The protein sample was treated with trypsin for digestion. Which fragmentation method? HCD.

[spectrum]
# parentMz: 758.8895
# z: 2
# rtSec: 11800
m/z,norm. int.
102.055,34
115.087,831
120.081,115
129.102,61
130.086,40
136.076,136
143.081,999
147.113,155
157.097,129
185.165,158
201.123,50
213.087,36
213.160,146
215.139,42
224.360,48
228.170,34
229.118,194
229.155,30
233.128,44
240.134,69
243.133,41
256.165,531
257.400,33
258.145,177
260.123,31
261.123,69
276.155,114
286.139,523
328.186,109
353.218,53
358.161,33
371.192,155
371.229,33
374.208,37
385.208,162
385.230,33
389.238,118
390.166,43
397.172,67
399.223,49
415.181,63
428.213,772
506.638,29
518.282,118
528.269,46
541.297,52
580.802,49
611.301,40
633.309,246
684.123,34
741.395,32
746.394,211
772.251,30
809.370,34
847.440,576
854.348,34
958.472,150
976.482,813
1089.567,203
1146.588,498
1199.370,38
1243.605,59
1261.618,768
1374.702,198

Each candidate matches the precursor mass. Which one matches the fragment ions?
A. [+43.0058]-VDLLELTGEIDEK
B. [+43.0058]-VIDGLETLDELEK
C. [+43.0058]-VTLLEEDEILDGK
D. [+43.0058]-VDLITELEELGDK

Option B: [+43.0058]-VIDGLETLDELEK.

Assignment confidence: 0.99
Fragment ions:
147.113 y1
276.155 y2
389.238 y3
518.282 y4
633.309 y5
746.394 y6
847.440 y7
976.482 y8
1089.567 y9
1146.588 y10
1261.618 y11
1374.702 y12
143.081 b1
256.165 b2
371.192 b3
428.213 b4
541.297 b5
129.102 y1-H2O
130.086 y1-NH3
258.145 y2-H2O
371.229 y3-H2O
958.472 y8-H2O
1243.605 y11-H2O
115.087 a1
228.170 a2
201.123 int ID-CO
215.139 int TL
229.118 int ID
243.133 int LE
286.139 int IDG
358.161 int LDE
399.223 int IDGL
415.181 int DGLE
102.055 imm E